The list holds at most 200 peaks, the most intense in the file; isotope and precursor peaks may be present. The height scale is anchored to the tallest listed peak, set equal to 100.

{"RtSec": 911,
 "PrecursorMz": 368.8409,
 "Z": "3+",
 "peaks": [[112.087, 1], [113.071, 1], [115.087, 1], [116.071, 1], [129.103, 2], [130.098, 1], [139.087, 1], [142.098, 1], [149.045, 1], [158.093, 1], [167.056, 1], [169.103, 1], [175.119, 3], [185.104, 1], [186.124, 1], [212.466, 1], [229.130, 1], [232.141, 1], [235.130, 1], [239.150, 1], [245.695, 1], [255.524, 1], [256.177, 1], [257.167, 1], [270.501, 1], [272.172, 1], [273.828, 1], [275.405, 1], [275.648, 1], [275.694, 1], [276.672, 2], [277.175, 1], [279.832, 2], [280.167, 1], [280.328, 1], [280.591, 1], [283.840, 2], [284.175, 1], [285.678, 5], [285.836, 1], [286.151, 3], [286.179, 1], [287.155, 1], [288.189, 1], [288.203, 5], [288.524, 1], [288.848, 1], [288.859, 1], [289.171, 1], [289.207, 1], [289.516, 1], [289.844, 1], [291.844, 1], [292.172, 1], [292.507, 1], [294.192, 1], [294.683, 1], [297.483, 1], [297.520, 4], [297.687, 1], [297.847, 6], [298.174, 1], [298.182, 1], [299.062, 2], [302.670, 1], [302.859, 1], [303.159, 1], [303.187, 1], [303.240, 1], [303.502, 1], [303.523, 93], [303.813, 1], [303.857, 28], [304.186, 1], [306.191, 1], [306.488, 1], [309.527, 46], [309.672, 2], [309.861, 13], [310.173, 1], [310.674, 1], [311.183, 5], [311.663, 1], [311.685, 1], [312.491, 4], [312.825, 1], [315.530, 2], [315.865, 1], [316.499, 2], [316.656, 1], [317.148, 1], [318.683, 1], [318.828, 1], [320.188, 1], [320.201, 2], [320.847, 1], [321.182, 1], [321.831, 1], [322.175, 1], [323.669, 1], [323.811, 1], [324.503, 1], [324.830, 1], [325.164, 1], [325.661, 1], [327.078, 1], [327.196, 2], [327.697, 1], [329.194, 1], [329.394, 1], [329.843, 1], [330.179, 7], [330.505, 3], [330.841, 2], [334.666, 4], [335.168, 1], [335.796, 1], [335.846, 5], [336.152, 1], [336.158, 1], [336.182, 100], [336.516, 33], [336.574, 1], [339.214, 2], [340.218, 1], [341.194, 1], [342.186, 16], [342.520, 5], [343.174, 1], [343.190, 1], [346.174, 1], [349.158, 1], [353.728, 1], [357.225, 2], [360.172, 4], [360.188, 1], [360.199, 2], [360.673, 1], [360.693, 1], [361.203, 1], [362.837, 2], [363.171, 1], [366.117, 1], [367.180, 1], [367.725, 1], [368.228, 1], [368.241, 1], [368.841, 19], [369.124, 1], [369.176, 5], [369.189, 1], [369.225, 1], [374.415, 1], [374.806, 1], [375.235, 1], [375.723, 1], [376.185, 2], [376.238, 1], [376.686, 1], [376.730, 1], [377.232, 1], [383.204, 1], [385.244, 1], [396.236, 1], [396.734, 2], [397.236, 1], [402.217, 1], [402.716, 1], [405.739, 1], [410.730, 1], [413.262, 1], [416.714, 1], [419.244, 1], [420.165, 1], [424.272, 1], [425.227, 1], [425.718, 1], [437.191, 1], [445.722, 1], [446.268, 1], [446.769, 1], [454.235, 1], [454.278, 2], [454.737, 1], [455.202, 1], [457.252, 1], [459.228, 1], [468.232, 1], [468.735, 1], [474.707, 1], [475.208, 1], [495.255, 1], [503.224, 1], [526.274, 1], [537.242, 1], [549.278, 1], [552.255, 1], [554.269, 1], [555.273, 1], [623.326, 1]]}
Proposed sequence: VRT(ph)GRS(ph)IR
Conf.: confident
Modifications: phosphorylation on T3 and phosphorylation on S6
Calculated monoisotopic mass: 1103.5002 Da
Error: +0.6 ppm
Matched intensity: 38%
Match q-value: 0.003
Precursor neutral mass: 1103.501 Da
Order taken from the database: G4-R5
Annotated peaks:
Imm-R-NH3: 112.087
y1-NH3: 158.093
y1: 175.119
b2-NH3: 239.150
b2: 256.177
y4-H3PO4^2: 257.167
b5-H3PO4^2: 276.672
b5-H3PO4^2 M+1: 277.175
y5-H3PO4^2: 285.678
y5-H3PO4^2 M+1: 286.179
y2: 288.203
b5-H2O^2: 316.656
b5-NH3^2: 317.148
b5^2: 325.661
y5^2: 334.666
y5^2 M+1: 335.168
precursor-H3PO4^3: 336.182
precursor-H3PO4^3 M+1: 336.516
b3-H3PO4: 339.214
b3-H3PO4 M+1: 340.218
y3-H3PO4: 357.225
b6-H3PO4^2: 360.172
b6-H3PO4^2 M+1: 360.673
precursor-H2O^3: 362.837
precursor-H2O^3 M+1: 363.171
precursor^3: 368.841
precursor^3 M+1: 369.176
y6-H3PO4^2: 376.185
y6-H3PO4^2 M+1: 376.686
b4-H3PO4: 396.236
b7-H3PO4^2: 416.714
b3-NH3: 420.165
b3: 437.191
y7-H3PO4^2: 454.235
y7-H3PO4^2 M+1: 454.737
y3: 455.202
y7^2: 503.224

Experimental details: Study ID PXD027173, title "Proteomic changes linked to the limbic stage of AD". Derived from Homo sapiens. Experimental condition: material: brain tissue, entorhinal cortex; clinical group: Alzheimer's disease (Braak stage III-IV); extract: Fe(III)-IMAC phosphopeptide enrichment. Digested with trypsin. Instrument used: Q Exactive HF. Fragmentation used: HCD.